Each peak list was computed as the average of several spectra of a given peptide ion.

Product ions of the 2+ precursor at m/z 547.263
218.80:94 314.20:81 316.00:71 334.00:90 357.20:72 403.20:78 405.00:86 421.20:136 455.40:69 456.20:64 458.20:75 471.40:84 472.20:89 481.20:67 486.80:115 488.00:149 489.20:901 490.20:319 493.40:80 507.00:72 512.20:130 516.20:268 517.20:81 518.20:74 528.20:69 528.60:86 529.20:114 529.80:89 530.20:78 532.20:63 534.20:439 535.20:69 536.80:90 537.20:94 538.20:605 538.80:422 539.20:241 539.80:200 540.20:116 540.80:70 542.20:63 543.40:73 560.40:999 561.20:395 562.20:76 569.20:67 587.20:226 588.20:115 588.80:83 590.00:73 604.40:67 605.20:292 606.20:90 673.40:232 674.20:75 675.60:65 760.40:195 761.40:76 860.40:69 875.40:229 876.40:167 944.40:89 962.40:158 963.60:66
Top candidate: MSDSLAPSASK
ID confidence: confident
Close rivals: none
Mods: none
Elemental formula: C44H76N12O18S
Calculated mass: 1092.5121 Da
Backbone bonds with an ion: 7 of 10
Stretches of unproven order: P7-A9, S10-K11
Annotation: 316.00 (b3-H2O), 334.00 (b3), 403.20 (b4-H2O), 421.20 (b4), 472.20 (y5-NH3), 489.20 (y5), 490.20 (y5 13C), 516.20 (b5-H2O), 517.20 (b5-H2O 13C), 534.20 (b5), 535.20 (b5 13C), 538.20 (parent-H2O^2+), 542.20 (y6-H2O), 560.40 (y6), 587.20 (b6-H2O), 588.20 (b6-H2O 13C), 605.20 (b6), 606.20 (b6 13C), 673.40 (y7), 760.40 (y8), 860.40 (b9), 875.40 (y9), 944.40 (y10-H2O), 962.40 (y10), 963.60 (y10 13C)

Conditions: The sample comes from Danio rerio. MS/MS fragmentation: CID. Fragment tolerance: 0.5 m/z.